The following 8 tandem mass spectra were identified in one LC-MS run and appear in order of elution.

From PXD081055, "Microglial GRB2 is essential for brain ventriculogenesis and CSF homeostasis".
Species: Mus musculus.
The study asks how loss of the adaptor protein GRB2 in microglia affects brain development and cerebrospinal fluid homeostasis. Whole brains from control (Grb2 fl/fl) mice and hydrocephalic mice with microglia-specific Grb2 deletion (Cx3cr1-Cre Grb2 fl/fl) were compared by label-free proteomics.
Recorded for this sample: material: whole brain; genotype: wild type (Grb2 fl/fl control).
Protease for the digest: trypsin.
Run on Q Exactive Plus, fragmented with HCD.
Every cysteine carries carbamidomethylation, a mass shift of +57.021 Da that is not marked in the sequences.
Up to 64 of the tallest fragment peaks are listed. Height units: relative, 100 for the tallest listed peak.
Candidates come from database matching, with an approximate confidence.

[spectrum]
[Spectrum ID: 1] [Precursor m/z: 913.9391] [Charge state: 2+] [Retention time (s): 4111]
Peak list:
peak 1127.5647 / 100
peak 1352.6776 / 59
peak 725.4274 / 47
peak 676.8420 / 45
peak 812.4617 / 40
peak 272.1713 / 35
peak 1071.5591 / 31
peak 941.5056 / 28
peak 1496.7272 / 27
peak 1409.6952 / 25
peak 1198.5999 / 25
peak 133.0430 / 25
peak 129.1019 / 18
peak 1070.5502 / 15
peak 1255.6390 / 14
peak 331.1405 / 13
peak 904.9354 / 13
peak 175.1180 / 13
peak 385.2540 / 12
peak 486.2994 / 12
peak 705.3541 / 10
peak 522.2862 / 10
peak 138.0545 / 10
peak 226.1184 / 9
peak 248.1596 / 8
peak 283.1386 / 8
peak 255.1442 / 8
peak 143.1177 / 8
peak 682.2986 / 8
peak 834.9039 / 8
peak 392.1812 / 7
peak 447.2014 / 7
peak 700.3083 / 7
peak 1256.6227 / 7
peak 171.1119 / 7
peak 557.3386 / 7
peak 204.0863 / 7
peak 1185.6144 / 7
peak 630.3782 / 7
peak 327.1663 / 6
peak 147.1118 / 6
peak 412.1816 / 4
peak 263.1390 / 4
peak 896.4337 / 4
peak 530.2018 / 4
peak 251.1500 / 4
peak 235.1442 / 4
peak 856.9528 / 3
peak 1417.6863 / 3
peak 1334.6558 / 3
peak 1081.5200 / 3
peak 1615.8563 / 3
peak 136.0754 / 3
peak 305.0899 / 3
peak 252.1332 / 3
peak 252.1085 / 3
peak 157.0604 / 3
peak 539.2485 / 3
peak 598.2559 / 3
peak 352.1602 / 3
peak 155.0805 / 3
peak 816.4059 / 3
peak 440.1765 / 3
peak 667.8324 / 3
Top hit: GLCSGPGAGEESPAATLPR
Confidence in the match: near certain, 99%
Error: +0.4 ppm
From protein: Membrane-associated progesterone receptor component 2 (Pgrmc2, Q80UU9)
Labelled peaks: 1127.5647 y11 | 1352.6776 y14 | 725.4274 y7 | 676.8420 y14^2+ | 812.4617 y8 | 272.1713 y2 | 941.5056 y9 | 1496.7272 y16 | 1409.6952 y15 | 1198.5999 y12 | 133.0430 immonium C(cam) | 1070.5502 y10 | 331.1405 b3 | 904.9354 precursor-H2O^2+ | 175.1180 y1 | 385.2540 y3 | 486.2994 y4 | 705.3541 y15^2+ | 226.1184 int. PGA | 283.1386 int. GPGA | 255.1442 y2-NH3 | 143.1177 a2 | 682.2986 b8-H2O | 700.3083 b8 | 171.1119 b2 | 557.3386 y5 | 327.1663 int. SPAA | 412.1816 int. PGAGE | 1334.6558 y14-H2O | 305.0899 int. CSG | 155.0805 int. GP | 667.8324 y14-H2O^2+

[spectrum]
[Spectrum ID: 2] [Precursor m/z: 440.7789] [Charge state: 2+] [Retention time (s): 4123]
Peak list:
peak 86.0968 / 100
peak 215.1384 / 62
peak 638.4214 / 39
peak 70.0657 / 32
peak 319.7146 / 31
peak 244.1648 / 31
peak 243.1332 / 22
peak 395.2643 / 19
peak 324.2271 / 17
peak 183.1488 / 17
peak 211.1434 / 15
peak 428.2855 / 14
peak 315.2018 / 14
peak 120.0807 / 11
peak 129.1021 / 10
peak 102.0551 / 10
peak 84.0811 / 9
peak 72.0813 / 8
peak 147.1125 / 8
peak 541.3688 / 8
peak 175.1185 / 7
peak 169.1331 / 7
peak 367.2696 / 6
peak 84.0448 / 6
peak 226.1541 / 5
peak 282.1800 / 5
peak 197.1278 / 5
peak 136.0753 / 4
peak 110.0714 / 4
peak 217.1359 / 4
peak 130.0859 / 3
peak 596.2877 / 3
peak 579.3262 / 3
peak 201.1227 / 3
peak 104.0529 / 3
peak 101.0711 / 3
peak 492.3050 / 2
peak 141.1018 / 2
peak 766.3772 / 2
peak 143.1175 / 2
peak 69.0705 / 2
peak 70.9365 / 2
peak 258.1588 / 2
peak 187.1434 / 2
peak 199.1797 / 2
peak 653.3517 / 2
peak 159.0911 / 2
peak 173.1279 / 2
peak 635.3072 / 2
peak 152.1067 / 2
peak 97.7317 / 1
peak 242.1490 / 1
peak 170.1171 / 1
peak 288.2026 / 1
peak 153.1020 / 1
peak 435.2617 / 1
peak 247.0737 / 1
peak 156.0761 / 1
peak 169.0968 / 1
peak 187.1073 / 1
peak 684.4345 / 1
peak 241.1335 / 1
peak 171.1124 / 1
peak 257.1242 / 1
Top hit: LEPLLAPK
Confidence in the match: near certain, 99%
Error: +0.3 ppm
From protein: Membrane-associated phosphatidylinositol transfer protein 1 (Pitpnm1, O35954)
Labelled peaks: 86.0968 immonium L/I | 215.1384 a2 | 638.4214 y6 | 70.0657 immonium P | 319.7146 y6^2+ | 244.1648 y2 | 243.1332 b2 | 395.2643 int. PLLA | 324.2271 int. PLL | 183.1488 int. PL-CO | 211.1434 int. PL | 428.2855 y4 | 315.2018 y3 | 129.1021 y1-H2O | 102.0551 immonium E | 84.0811 immonium K-NH3 | 147.1125 y1 | 541.3688 y5 | 84.0448 immonium E-H2O | 226.1541 y2-H2O | 282.1800 int. LAP | 130.0859 y1-NH3 | 141.1018 int. AP-CO | 435.2617 b4-H2O | 169.0968 int. AP

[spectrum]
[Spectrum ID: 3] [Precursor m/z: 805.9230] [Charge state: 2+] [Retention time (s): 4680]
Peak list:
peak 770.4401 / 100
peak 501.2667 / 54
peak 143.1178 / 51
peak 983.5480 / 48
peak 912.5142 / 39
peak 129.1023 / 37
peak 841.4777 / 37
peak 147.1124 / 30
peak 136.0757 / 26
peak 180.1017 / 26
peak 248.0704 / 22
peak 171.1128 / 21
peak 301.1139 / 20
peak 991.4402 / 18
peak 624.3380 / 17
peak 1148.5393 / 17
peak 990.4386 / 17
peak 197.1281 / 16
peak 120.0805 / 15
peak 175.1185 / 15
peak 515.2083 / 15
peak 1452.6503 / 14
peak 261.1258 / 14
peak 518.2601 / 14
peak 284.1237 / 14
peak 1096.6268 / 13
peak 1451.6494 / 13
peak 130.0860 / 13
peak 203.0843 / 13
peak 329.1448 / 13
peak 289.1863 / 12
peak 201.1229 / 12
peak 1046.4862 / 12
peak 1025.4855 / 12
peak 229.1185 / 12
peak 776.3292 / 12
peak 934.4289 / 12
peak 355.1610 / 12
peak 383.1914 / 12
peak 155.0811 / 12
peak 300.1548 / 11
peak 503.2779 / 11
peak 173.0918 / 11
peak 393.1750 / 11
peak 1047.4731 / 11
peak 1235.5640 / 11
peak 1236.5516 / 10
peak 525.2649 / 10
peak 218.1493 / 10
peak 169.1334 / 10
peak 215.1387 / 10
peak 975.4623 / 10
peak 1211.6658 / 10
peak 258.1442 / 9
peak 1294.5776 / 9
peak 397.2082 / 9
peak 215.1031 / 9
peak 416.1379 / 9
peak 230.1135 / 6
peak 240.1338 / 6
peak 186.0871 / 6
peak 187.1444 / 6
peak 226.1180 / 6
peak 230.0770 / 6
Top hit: VDNADLAAAPGLEQVK
Confidence in the match: near certain, 99%
Error: +0.2 ppm
Labelled peaks: 770.4401 y7 | 983.5480 y10 | 912.5142 y9 | 129.1023 y1-H2O | 841.4777 y8 | 147.1124 y1 | 301.1139 int. DNA | 624.3380 int. PGLEQV | 515.2083 b5 | 1096.6268 y11 | 130.0860 y1-NH3 | 329.1448 b3 | 300.1548 int. ADL | 503.2779 y4 | 525.2649 int. PGLEQ | 1211.6658 y12 | 397.2082 int. PGLE | 215.1031 b2 | 416.1379 int. DNAD | 240.1338 int. AAP | 226.1180 int. APG

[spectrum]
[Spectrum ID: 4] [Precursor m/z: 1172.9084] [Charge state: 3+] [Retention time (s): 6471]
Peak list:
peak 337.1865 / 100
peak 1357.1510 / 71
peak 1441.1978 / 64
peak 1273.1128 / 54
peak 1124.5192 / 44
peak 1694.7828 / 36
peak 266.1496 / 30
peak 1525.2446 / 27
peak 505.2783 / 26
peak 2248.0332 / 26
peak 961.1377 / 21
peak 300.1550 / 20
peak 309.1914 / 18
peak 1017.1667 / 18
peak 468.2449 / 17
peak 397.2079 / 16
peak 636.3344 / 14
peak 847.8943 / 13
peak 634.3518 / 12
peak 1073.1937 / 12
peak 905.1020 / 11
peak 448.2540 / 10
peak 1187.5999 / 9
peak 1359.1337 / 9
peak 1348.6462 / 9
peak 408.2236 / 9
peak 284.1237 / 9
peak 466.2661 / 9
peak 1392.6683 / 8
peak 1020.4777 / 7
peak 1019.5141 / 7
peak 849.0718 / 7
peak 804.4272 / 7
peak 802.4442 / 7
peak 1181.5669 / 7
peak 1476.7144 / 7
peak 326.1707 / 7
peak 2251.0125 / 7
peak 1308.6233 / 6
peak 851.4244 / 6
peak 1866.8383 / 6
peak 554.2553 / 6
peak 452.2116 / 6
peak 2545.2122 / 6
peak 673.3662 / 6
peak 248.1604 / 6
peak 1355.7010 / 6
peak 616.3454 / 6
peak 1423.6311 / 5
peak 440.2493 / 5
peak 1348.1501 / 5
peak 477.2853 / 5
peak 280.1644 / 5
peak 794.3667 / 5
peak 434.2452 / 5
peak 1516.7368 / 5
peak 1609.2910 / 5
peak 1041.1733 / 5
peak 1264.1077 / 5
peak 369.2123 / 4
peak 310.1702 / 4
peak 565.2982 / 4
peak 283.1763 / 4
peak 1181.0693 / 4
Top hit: DLAPAPAPAPAPSLPGNLGDGTLSCRPECSGELTK
Confidence in the match: near certain, 99%
Error: +0.3 ppm
From protein: Microtubule-associated protein 1A (Map1a, Q9QYR6)
Labelled peaks: 337.1865 int. APAP | 1357.1510 y26^2+ | 1441.1978 y28^2+ | 1273.1128 y24^2+ | 1124.5192 y21^2+ | 1694.7828 y15 | 266.1496 int. PAP | 1525.2446 y30^2+ | 505.2783 int. PAPAPA | 2248.0332 y21 | 300.1550 b3 | 468.2449 b5 | 397.2079 b4 | 636.3344 b7 | 847.8943 y15^2+ | 1073.1937 y32^3+ | 1348.6462 y26-NH3^2+ | 466.2661 int. PAPSL | 1392.6683 y27^2+ | 1020.4777 y9 | 804.4272 b9 | 1181.5669 y22^2+ M+1 | 1476.7144 y29^2+ | 1308.6233 y25^2+ | 1866.8383 y17 | 554.2553 int. PGNLGD | 2545.2122 y24 | 248.1604 y2 | 1423.6311 y12 | 440.2493 a5 | 1348.1501 y26-H2O^2+ | 794.3667 y7 | 1516.7368 y30-NH3^2+ | 1609.2910 y32^2+ | 1264.1077 y24-H2O^2+ | 369.2123 a4 | 565.2982 b6 | 1181.0693 y22^2+

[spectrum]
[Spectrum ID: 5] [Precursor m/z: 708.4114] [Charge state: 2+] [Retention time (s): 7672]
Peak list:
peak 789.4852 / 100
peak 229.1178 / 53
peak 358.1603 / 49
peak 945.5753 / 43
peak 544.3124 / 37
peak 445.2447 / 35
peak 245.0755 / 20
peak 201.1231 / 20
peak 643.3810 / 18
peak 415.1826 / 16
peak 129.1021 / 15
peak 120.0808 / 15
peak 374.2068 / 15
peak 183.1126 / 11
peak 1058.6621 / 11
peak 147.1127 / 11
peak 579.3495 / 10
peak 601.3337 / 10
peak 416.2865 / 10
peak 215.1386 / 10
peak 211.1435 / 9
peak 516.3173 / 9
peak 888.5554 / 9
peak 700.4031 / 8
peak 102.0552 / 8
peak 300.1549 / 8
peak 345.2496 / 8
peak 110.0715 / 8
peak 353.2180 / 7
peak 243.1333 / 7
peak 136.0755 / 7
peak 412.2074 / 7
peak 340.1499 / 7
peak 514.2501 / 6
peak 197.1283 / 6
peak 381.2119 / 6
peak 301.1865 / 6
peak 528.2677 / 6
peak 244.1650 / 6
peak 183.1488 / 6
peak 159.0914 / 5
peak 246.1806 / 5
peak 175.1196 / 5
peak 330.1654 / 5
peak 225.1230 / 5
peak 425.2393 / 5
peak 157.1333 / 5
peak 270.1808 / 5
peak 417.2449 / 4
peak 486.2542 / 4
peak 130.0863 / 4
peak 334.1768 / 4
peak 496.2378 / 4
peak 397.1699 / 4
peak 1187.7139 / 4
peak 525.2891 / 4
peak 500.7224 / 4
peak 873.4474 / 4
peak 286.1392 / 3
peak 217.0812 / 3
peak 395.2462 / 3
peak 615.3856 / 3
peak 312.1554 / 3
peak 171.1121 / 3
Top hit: LDELGVPLYAVVK
Confidence in the match: near certain, 99%
Error: +0.8 ppm
From protein: Peroxiredoxin-like 2A (Prxl2a, Q9CYH2)
Labelled peaks: 789.4852 y7 | 229.1178 b2 | 358.1603 b3 | 945.5753 y9 | 544.3124 int. PLYAV | 445.2447 int. PLYA | 245.0755 int. DE | 201.1231 a2 | 643.3810 int. PLYAVV | 415.1826 int. DELG | 129.1021 y1-H2O | 374.2068 int. PLY | 1058.6621 y10 | 147.1127 y1 | 579.3495 y5 | 416.2865 y4 | 215.1386 int. EL-CO | 211.1435 int. PL | 888.5554 y8 | 102.0552 immonium E | 300.1549 int. ELG | 345.2496 y3 | 243.1333 int. EL | 136.0755 immonium Y | 340.1499 b3-H2O | 197.1283 int. VP | 528.2677 b5 | 183.1488 int. PL-CO | 246.1806 y2 | 330.1654 a3 | 225.1230 int. EL-H2O | 270.1808 int. LGV | 130.0863 y1-NH3 | 334.1768 int. YAV | 217.0812 int. DE-CO | 395.2462 y7^2+ | 171.1121 int. LG

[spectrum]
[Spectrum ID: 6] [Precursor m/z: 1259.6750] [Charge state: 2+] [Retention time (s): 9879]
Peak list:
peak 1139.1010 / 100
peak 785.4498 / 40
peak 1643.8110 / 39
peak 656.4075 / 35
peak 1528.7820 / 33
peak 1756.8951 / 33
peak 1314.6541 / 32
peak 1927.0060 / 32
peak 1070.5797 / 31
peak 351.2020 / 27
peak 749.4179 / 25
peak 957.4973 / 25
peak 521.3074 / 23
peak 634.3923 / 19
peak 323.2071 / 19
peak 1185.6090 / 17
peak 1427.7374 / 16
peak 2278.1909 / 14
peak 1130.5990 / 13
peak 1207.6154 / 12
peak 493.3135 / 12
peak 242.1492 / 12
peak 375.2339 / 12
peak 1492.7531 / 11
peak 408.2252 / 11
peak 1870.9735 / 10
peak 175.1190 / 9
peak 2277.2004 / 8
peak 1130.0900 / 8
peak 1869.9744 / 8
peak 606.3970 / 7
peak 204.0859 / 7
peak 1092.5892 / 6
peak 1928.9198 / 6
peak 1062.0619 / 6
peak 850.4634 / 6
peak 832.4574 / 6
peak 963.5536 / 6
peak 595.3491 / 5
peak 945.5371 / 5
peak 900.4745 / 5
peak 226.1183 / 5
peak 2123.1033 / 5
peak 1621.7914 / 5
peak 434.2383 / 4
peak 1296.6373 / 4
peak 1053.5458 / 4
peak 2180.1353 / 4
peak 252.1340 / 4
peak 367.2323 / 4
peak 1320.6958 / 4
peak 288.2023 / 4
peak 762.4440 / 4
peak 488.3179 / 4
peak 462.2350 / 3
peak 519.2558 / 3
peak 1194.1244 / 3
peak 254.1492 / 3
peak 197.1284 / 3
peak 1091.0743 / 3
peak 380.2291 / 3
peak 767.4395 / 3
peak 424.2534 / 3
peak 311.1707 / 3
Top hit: LQPGPVGLLDTIEDLGDEPALSLR
Confidence in the match: near certain, 99%
Error: +1.1 ppm
From protein: Receptor expression-enhancing protein 2 (Reep2, Q8VCD6)
Labelled peaks: 1139.1010 y22^2+ | 785.4498 y7 | 1643.8110 y15 | 656.4075 y6 | 1528.7820 y14 | 1756.8951 y16 | 1314.6541 y12 | 1927.0060 y18 | 1070.5797 y10 | 351.2020 int. PGPV | 957.4973 y9 | 521.3074 int. PGPVGL | 1185.6090 y11 | 1427.7374 y13 | 2278.1909 y22 M+1 | 1130.5990 y22-H2O^2+ M+1 | 242.1492 b2 | 375.2339 y3 | 408.2252 int. PGPVG | 1870.9735 y17 M+1 | 175.1190 y1 | 2277.2004 y22 | 1130.0900 y22-H2O^2+ | 1869.9744 y17 | 1062.0619 y20^2+ | 900.4745 y8 | 226.1183 int. QP | 2123.1033 y20 | 1296.6373 y12-H2O | 1053.5458 y10-NH3 | 2180.1353 y21 | 252.1340 int. PGP | 367.2323 int. PVGL | 288.2023 y2 | 762.4440 b8 | 488.3179 y4 | 1194.1244 y23-H2O^2+ | 254.1492 int. GPV | 197.1284 int. PV | 767.4395 y7-H2O | 311.1707 int. GPVG

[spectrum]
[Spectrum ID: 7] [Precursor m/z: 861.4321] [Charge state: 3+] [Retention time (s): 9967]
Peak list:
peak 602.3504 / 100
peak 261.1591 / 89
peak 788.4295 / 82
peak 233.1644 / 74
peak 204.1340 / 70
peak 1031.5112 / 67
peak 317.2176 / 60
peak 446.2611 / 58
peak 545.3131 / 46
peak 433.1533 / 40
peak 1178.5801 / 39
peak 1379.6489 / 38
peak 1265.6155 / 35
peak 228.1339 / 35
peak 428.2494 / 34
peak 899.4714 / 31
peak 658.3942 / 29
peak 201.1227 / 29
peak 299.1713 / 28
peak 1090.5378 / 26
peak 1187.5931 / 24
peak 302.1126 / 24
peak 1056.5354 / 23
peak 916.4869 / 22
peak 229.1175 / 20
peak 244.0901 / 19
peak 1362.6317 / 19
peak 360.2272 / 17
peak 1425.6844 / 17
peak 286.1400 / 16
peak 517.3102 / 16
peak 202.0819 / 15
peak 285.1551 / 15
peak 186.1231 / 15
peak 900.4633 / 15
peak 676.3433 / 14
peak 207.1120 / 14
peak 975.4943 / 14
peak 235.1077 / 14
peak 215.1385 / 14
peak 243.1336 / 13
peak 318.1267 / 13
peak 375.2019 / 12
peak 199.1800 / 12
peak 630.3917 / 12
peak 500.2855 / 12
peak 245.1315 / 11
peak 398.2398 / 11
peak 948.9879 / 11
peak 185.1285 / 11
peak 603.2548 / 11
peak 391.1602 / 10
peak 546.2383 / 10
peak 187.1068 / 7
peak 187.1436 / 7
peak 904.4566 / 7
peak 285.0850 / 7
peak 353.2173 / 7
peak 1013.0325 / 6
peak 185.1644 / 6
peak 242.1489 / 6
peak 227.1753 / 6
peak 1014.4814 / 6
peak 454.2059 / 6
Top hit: IFVQGIMWDINSFDQWGVELGK
Confidence in the match: near certain, 99%
Error: +2.7 ppm
From protein: Glucose-6-phosphate isomerase (Gpi, P06745)
Labelled peaks: 602.3504 y6 | 261.1591 b2 | 788.4295 y7 | 233.1644 a2 | 204.1340 y2 | 1031.5112 y9 | 317.2176 y3 | 446.2611 y4 | 545.3131 b5 | 433.1533 int. MWD | 1178.5801 y10 | 1379.6489 y12 | 1265.6155 y11 | 228.1339 int. VQ | 428.2494 y4-H2O | 658.3942 b6 | 201.1227 int. DI-CO | 299.1713 int. QGI | 1090.5378 b9 | 302.1126 int. WD | 916.4869 y8 | 229.1175 int. DI | 244.0901 int. DQ | 1362.6317 y12-NH3 | 360.2272 b3 | 286.1400 int. GVE | 517.3102 a5 | 202.0819 int. NS | 285.1551 int. VQG | 186.1231 y2-H2O | 207.1120 int. SF-CO | 235.1077 int. SF | 215.1385 int. EL-CO | 243.1336 int. EL | 318.1267 int. MW | 375.2019 int. FVQ | 630.3917 a6 | 245.1315 int. IM | 398.2398 int. VQGI | 391.1602 int. FDQ | 546.2383 int. IMWD | 187.1068 y2-NH3 | 1014.4814 y9-NH3

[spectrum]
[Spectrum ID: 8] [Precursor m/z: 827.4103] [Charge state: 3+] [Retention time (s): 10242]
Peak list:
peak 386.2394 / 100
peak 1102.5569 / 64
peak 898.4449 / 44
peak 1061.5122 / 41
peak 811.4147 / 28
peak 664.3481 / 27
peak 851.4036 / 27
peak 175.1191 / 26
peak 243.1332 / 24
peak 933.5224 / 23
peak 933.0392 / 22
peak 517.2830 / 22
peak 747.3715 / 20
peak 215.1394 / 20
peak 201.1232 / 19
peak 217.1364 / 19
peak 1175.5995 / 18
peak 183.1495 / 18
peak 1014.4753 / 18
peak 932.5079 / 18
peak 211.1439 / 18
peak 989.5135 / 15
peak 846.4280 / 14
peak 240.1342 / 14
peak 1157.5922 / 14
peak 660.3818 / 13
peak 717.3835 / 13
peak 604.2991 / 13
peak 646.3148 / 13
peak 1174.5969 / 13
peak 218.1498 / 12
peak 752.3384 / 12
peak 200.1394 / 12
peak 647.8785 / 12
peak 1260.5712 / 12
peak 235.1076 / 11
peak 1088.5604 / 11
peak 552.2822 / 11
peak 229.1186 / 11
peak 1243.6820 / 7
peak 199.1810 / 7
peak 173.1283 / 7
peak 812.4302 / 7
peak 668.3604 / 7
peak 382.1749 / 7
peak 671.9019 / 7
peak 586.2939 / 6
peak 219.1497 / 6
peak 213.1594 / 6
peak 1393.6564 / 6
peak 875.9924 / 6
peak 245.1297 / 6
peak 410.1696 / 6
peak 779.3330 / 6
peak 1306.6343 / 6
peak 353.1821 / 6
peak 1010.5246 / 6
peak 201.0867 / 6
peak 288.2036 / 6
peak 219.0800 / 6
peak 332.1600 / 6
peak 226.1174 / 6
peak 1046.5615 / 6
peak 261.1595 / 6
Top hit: LEITM(+15.99)LSQGVSMLYSFFMPAAK
Confidence in the match: near certain, 99%
Error: -4.4 ppm
From protein: Ubiquitin-like modifier-activating enzyme 1 (Uba1, Q02053)
Labelled peaks: 386.2394 y4 | 898.4449 y8 | 1061.5122 y9 | 811.4147 y7 | 664.3481 y6 | 243.1332 b2 | 517.2830 y5 | 215.1394 a2 | 201.1232 y2-NH3 | 217.1364 int. ML-CO | 1175.5995 b11 | 240.1342 int. PAA | 1157.5922 b11-H2O | 717.3835 b6 | 604.2991 b5 | 1174.5969 y10 | 218.1498 y2 | 200.1394 y2-H2O | 235.1076 int. SF | 1088.5604 b10 | 382.1749 int. SFF | 586.2939 b5-H2O | 245.1297 int. ML | 1306.6343 b12 | 219.0800 int. SM